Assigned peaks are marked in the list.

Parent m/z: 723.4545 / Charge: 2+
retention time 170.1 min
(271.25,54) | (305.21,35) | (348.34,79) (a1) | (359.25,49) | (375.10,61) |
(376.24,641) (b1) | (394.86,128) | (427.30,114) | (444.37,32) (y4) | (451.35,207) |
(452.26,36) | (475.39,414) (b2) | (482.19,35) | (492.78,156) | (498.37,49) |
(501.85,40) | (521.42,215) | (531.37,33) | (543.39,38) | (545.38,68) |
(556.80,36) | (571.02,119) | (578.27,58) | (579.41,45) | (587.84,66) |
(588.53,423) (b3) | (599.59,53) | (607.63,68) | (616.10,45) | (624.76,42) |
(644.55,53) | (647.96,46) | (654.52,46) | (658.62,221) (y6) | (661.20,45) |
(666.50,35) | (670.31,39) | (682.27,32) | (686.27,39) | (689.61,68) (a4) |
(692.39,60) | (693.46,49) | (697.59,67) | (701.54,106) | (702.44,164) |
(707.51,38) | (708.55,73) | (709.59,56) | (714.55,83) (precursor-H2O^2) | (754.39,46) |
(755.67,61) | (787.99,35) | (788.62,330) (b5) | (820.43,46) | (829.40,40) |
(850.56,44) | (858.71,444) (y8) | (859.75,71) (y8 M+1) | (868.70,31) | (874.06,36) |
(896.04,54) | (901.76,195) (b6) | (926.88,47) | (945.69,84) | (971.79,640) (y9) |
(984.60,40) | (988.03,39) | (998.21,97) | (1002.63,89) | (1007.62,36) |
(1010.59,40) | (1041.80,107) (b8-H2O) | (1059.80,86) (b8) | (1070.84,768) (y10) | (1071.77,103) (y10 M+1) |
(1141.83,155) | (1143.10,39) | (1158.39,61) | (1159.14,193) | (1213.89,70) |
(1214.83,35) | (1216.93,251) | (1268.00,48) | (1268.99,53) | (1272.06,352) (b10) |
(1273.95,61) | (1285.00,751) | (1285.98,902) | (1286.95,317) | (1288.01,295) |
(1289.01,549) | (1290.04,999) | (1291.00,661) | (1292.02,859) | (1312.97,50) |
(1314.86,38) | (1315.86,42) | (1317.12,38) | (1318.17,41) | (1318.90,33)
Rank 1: (tmtpro)-AVLEALTGVLR (0.99)
PTMs: a TMTpro tag on the N-terminus | Molecular formula: C59[13C]7H117N15[15N]2O18 | Monoisotopic mass: 1444.8938 Da | Share of listed intensity explained: 33% | Backbone bonds with an ion: 8 of 10 | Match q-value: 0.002 | Taxon: Homo sapiens | Cleavage: one end was not made by the enzyme

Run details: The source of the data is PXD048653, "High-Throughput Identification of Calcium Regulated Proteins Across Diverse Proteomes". The sample was obtained from Homo sapiens. Recorded for this sample: strain: HEK293T; material: cell lysate, soluble fraction after heating; treatment: thermal gradient 42-62 °C (PISA). Proteins were digested with trypsin. Instrument: Orbitrap Eclipse, CID. Fragment m/z values are accurate only to about 0.5.